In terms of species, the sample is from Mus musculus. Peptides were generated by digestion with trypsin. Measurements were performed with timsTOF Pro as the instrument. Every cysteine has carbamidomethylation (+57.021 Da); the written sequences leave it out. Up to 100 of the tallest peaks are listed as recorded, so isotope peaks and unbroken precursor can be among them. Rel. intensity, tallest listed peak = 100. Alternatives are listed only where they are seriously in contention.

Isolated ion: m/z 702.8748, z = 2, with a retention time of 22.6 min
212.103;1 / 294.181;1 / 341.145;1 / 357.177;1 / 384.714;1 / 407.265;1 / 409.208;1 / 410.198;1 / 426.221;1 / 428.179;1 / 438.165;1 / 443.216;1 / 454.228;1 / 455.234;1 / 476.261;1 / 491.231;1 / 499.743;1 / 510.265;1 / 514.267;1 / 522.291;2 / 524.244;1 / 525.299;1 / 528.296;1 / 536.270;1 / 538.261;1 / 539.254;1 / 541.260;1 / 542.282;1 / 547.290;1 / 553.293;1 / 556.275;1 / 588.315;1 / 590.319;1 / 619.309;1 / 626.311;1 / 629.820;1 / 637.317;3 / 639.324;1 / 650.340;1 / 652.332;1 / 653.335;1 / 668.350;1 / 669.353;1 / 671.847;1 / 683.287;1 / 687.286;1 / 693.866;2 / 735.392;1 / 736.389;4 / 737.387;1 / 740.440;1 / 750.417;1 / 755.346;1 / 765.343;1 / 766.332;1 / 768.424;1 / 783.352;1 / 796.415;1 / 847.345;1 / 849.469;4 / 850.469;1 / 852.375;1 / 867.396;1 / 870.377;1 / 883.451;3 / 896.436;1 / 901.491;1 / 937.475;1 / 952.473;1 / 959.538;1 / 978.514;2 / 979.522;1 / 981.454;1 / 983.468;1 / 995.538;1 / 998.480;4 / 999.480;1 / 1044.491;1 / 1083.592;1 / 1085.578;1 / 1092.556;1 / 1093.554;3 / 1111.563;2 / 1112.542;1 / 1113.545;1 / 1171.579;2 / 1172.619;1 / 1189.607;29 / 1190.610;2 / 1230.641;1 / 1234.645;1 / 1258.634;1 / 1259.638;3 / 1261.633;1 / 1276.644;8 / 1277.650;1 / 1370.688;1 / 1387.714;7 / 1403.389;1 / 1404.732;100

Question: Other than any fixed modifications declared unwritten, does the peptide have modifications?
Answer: None to report.

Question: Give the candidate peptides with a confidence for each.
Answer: {"KSPNELVDDLFK": "99%"}

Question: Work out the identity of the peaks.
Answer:
- y2, 294.18
- PNE internal, 341.15
- NEL internal, 357.18
- b7++, 384.71
- y3, 407.27
- b4-NH3, 410.20
- SPNE internal, 428.18
- LVDD internal, 443.22
- PNEL internal, 454.23
- PNEL internal iso1, 455.23
- b9-NH3++, 491.23
- b9++, 499.74
- y4, 522.29
- b5-H2O, 538.26
- b5, 556.28
- y5-H2O, 619.31
- b11++, 629.82
- y5, 637.32
- b6-NH3, 652.33
- b6-NH3 iso1, 653.34
- precursor-H2O++, 693.87
- y6, 736.39
- y6 iso1, 737.39
- b7-H2O, 750.42
- b7, 768.42
- y7, 849.47
- y7 iso1, 850.47
- b8, 883.45
- y8, 978.51
- y8 iso1, 979.52
- b9-NH3, 981.45
- b9, 998.48
- b9 iso1, 999.48
- y9, 1092.56
- b10-H2O, 1093.55
- b10, 1111.56
- y10, 1189.61
- y10 iso1, 1190.61
- a11, 1230.64
- b11, 1258.63
- y11, 1276.64
- y11 iso1, 1277.65
- precursor, 1404.73

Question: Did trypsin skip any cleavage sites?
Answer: Missed sites: 1, after K1.

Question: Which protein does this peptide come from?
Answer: NSFL1 cofactor p47 (Nsfl1c, Q9CZ44), residues 113 to 124.

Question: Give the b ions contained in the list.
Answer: b5, b7, b8, b9, b10 and b11.

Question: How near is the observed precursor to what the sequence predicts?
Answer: Calculated m/z: 702.8721; error: +3.8 ppm.